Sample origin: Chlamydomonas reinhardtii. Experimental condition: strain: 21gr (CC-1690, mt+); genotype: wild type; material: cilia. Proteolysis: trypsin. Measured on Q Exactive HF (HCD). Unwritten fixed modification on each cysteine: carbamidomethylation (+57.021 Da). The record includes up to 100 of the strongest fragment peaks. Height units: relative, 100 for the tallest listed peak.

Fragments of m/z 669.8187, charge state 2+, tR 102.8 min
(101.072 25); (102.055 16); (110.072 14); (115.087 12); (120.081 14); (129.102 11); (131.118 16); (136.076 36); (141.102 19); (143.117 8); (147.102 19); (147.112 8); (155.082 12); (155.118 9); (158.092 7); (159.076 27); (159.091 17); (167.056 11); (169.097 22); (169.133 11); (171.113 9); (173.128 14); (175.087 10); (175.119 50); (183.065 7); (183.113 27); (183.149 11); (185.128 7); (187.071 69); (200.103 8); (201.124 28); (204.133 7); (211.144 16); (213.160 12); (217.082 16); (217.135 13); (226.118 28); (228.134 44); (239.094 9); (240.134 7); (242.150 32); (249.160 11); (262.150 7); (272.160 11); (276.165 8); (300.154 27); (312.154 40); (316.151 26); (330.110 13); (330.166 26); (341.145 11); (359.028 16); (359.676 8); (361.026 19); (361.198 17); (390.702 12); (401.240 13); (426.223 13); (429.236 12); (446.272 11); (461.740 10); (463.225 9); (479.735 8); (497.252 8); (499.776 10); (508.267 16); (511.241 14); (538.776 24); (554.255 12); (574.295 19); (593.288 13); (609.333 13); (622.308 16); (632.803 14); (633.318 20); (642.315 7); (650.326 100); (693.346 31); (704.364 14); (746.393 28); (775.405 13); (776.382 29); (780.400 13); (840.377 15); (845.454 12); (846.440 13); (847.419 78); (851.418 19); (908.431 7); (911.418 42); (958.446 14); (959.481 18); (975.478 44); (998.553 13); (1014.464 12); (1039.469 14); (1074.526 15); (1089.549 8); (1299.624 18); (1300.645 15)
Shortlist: {"DALQAM[Oxidation]ANFWR": "very high"}
PTMs: oxidation on M6 | Calculated mass: 1337.6187 Da | Error: +3.1 ppm | Matched intensity: 30% | Cleavages seen: 9 of 10 | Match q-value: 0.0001 | Precursor neutral mass: 1337.623 Da
Ions assigned: imm. Q = 101.072 | imm. F = 120.081 | y1-NH3 = 158.092 | a2 = 159.076 | imm. W = 159.091 | y1 = 175.119 | b2 = 187.071 | a3 = 272.160 | b3 = 300.154 | y2 = 361.198 | y3 = 508.267 | y4 = 622.308 | y5 = 693.346 | y6-CH4SO = 776.382 | y6 = 840.377 | y7-CH4SO = 847.419 | y7 = 911.418 | y8-CH4SO = 975.478 | y8 = 1039.469